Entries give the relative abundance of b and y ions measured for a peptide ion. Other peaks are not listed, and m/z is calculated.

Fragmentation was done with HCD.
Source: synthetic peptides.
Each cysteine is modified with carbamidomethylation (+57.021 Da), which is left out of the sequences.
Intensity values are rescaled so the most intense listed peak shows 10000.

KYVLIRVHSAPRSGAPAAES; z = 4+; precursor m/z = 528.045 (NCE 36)
106.050 (10000) "y1"
235.092 (776) "y2"
292.166 (953) "b2"
306.130 (134) "y3"
387.255 (156) "b6++"
391.234 (547) "b3"
504.318 (196) "b4"
505.319 (422) "b8++"
545.986 (4188) "b15+++"
578.337 (2480) "b16+++"
584.353 (298) "b10++"
602.016 (8579) "b17+++"
625.695 (3906) "b18+++"
668.709 (760) "b19+++"
818.476 (3896) "b15++"
902.521 (5716) "b17++"
938.039 (2400) "b18++"

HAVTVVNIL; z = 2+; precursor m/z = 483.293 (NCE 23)
132.102 (586) "y1"
209.103 (104) "b2"
245.186 (898) "y2"
304.182 (1549) "b6++"
308.172 (156) "b3"
359.229 (157) "y3"
361.203 (1852) "b7++"
409.219 (315) "b4"
417.745 (829) "b8++"
458.297 (32) "y4"
508.288 (2455) "b5"
607.356 (2073) "b6"
721.399 (10000) "b7"
834.483 (1005) "b8"

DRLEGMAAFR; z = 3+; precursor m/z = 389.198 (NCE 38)
175.119 (10000) "y1"
272.135 (1227) "b2"
322.187 (1616) "y2"
385.219 (1984) "b3"
387.184 (551) "b7++"
393.224 (2322) "y3"
464.262 (3684) "y4"
514.262 (1757) "b4"
571.283 (2959) "b5"
595.302 (346) "y5"
652.324 (450) "y6"
702.324 (657) "b6"

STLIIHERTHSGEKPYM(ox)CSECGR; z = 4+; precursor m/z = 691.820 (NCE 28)
189.087 (1925) "b2"
302.171 (2220) "b3"
392.171 (318) "y3"
415.255 (2030) "b4"
526.298 (395) "b9++"
528.339 (381) "b5"
594.828 (839) "b10++"
608.246 (432) "y5"
657.614 (647) "y16+++"
700.628 (1877) "y17+++"
746.314 (7139) "y18+++"
768.276 (983) "y6"
784.009 (10000) "y19+++"
788.813 (964) "y13++"
821.704 (5747) "y20+++"
859.398 (4258) "y21+++"
1175.428 (494) "y9"

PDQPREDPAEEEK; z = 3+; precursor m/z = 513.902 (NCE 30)
147.113 (3828) "y1"
213.087 (3286) "b2"
276.155 (2134) "y2"
341.146 (1423) "b3"
351.669 (1263) "y6++"
419.688 (7847) "b7++"
568.254 (1346) "b10++"
600.281 (3433) "y10++"
632.776 (2330) "b11++"
664.310 (5039) "y11++"
702.330 (5811) "y6"
721.823 (10000) "y12++"

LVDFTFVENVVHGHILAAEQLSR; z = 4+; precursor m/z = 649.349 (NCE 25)
175.119 (69) "y1"
213.160 (2825) "b2"
262.151 (152) "y2"
328.187 (927) "b3"
352.190 (75) "y6++"
375.235 (198) "y3"
387.709 (55) "y7++"
444.251 (58) "y8++"
475.255 (143) "b4"
477.600 (65) "y13+++"
500.793 (77) "y9++"
503.294 (283) "y4"
532.272 (69) "b14+++"
569.967 (142) "b15+++"
576.303 (185) "b5"
591.652 (169) "y16+++"
597.833 (293) "y11++"
607.661 (257) "b16+++"
624.674 (285) "y17+++"
631.340 (251) "b17+++"
632.336 (376) "y5"
666.363 (576) "y12++"
673.697 (1115) "y18+++"
703.373 (547) "y6"
707.380 (1962) "y19+++"
715.897 (687) "y13++"
723.371 (177) "b6"
756.403 (1185) "y20+++"
765.431 (290) "y14++"
774.410 (933) "y7"
778.414 (113) "b21+++"
794.745 (10000) "y21+++"
797.904 (297) "b14++"
822.440 (696) "b7"
822.452 (696) "y15++"
827.768 (1370) "y22+++"
886.974 (1338) "y16++"
887.495 (1550) "y8"
936.508 (1089) "y17++"
1000.579 (105) "y9"
1010.042 (751) "y18++"
1046.547 (119) "b19++"
1060.566 (584) "y19++"

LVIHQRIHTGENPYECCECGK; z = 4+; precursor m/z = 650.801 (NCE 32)
147.113 (332) "y1"
204.134 (410) "y2"
213.160 (257) "b2"
327.123 (123) "y5++"
364.165 (983) "y3"
407.138 (300) "y6++"
463.303 (140) "b4"
466.925 (739) "b12+++"
493.208 (467) "y4"
499.306 (111) "b8++"
549.830 (96) "b9++"
578.341 (159) "b10++"
601.717 (288) "y9++"
642.862 (876) "b11++"
653.238 (729) "y5"
699.884 (10000) "b12++"
748.410 (344) "b13++"
813.269 (1653) "y6"
829.942 (297) "b14++"
894.463 (242) "b15++"
942.311 (1921) "y7"
997.605 (134) "b8"
1105.375 (179) "y8"

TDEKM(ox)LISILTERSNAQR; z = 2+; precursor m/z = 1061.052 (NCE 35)
175.119 (10000) "y1"
217.082 (1688) "b2"
346.124 (2156) "b3"
488.258 (1503) "y4"
575.290 (1997) "y5"
594.328 (1403) "y10++"
621.255 (1392) "b5"
637.844 (1351) "y11++"
731.391 (3347) "y6"
734.339 (1539) "b6"
750.928 (3853) "y13++"
888.493 (1514) "y15++"
953.015 (3203) "y16++"
1074.565 (1473) "y9"
1274.681 (2676) "y11"